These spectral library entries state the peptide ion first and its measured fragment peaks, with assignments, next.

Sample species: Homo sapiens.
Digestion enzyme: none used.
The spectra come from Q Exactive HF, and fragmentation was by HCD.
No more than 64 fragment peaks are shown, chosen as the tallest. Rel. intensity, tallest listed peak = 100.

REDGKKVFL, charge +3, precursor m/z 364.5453
84.05 10 imm(E-H2O)
84.08 25 imm(K-NH3)
86.10 100 imm(L/I)
102.06 11 imm(E)
104.07 6
110.07 8
116.07 3
120.08 22 imm(F)
122.08 5
129.10 35
132.10 48 y1
136.08 17
141.07 5
171.11 3
173.13 3
185.09 3
195.11 5
197.13 3
199.11 8
211.31 8
211.32 3
215.14 3
252.05 4
262.01 8
266.68 14
267.13 3
279.17 4 y2
286.15 5 b2
300.72 4
305.03 5
311.52 8
319.17 5
323.23 7
329.19 7
333.17 3
334.20 3
336.20 4
342.18 8
346.23 22 y6^2+
348.69 4 b6-H2O^2+
348.94 3
349.21 8
357.70 12 b6^2+
384.15 3 b3-NH3
384.72 5
393.24 3
398.23 8 b7-H2O^2+
398.72 11 b7-NH3^2+
401.18 38 b3
407.23 13 b7^2+
422.23 3
423.71 8
431.23 5
457.74 3
466.26 8
466.77 8
471.76 3 b8-H2O^2+
480.77 11 b8^2+
489.77 5
506.34 3 y4
560.36 3
586.30 6 b5
683.35 3
700.35 3
Match confidence: 99%